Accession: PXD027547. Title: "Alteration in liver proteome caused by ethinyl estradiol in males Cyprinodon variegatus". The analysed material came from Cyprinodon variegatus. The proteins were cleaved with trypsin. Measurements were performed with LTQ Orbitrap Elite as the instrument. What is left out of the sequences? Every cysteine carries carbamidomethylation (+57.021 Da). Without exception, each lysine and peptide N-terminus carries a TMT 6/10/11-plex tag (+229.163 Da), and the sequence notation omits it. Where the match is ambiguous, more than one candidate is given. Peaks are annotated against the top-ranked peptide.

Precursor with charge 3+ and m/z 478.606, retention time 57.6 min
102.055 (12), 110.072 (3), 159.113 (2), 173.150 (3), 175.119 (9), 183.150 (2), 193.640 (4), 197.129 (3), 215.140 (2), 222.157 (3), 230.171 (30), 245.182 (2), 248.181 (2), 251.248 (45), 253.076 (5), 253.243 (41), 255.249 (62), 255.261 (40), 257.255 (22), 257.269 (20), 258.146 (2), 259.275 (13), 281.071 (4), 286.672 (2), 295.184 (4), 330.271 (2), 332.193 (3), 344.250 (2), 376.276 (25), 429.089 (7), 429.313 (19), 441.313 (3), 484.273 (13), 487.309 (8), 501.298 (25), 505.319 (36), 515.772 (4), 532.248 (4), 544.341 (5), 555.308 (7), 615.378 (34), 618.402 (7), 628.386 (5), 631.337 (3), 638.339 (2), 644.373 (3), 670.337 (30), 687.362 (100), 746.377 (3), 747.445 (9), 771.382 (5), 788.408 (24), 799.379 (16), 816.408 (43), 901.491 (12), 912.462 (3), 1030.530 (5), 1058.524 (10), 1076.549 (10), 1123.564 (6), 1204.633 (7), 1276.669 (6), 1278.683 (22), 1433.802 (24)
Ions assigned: 376.276 (y1 +K) | 505.319 (y2 +E) | 618.402 (y3 +L) | 747.445 (y4 +E) | 193.640 (b1++ +R) | 501.298 (b2 +D) | 286.672 (b3++ +A) | 687.362 (b4 +D) | 816.408 (b5 +E) | 1058.524 (b7 +LE) | 487.309 (y2-H2O) | 1030.530 (y7-H2O) | 484.273 (b2-NH3) | 555.308 (b3-NH3) | 670.337 (b4-NH3) | 799.379 (b5-NH3) | 912.462 (b6-NH3) | 544.341 (a3) | 788.408 (a5) | 1433.802 (parent) | 102.055 (E immonium) | 230.171 (intact tag)
Possible sequences:
#1 RDADELEK	very strong, 99%
Mods: only the fixed ones | Calculated monoisotopic mass: 1432.7928 Da | Bond coverage: 7 of 7 | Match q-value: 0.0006 | Protein's organism: Cyprinodon variegatus | Observed mass: 1432.796 Da